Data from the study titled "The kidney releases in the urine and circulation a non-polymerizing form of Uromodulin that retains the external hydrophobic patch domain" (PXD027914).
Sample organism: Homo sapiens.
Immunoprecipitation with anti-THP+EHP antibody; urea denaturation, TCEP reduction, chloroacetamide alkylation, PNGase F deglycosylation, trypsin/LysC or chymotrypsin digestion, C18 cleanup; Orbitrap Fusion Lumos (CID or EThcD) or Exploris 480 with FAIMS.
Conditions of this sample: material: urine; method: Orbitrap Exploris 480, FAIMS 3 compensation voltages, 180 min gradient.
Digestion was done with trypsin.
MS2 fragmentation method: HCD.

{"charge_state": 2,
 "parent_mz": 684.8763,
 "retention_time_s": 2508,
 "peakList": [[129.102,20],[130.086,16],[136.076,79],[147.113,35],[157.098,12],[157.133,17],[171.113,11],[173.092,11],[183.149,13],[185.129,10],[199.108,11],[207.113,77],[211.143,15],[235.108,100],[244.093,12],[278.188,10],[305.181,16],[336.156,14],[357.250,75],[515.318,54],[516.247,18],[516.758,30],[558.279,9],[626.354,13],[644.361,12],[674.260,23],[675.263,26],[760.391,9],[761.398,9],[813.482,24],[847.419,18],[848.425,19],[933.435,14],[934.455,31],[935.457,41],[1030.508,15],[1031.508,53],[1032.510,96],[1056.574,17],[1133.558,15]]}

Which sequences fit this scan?
LAQDQGLQPLSAK (firm)

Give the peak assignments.
y1-H2O+: 129.102
y1-NH3+: 130.086
y1+: 147.113
a2+: 157.133
b2+: 185.129
y3+: 305.181
y5+: 515.318
y6-NH3+: 626.354
y8+: 813.482
b9-NH3+: 934.455
y10+: 1056.574